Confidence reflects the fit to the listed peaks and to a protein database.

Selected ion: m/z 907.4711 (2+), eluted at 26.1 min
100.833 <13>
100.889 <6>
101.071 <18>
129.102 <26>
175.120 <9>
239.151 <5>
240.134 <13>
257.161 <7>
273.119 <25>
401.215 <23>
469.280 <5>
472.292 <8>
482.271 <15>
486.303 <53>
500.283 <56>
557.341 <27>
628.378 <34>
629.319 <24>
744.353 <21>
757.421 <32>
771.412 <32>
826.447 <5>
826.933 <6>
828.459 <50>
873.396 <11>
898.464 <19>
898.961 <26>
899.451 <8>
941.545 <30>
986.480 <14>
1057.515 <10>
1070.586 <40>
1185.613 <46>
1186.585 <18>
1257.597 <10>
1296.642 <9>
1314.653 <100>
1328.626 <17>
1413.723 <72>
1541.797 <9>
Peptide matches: {"SGQKVEDELAEAAPLTR": 0.99}
PTMs: none | Calculated monoisotopic mass: 1812.9218 Da | Mass error: +3.2 ppm | From protein: cytochrome-c oxidase (Celly_2050, F0RE97) | Position in protein: 460-476 | Residues the ladder does not order: S1-Q3, P14-T16
Peak identities: 101.07 [Q immonium], 175.12 [y1], 240.13 [internal-AAP], 257.16 [internal-QK], 273.12 [b3], 401.22 [b4], 469.28 [y4-NH3], 482.27 [b5-H2O], 486.30 [y4], 500.28 [b5], 557.34 [y5], 628.38 [y6], 744.35 [b7], 757.42 [y7], 771.41 [y14 2+], 826.93 [y15-NH3 2+], 828.46 [y8], 873.40 [b8], 898.46 [parent-H2O 2+], 898.96 [parent-NH3 2+], 941.55 [y9], 986.48 [b9], 1057.52 [b10], 1070.59 [y10], 1185.61 [y11], 1257.60 [b12], 1296.64 [y12-H2O], 1314.65 [y12], 1328.63 [b13], 1413.72 [y13]

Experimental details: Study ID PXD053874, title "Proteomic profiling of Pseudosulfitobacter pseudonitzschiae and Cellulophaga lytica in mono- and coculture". Species in the dataset: Cellulophaga lytica and Pseudosulfitobacter pseudonitzschiae. Recorded for this sample: material: cells from agar colonies; medium: RMAR agar (1.2% agar). Proteolytic enzyme: trypsin. Peptides were fragmented with HCD and the spectra were recorded on Orbitrap Exploris 480.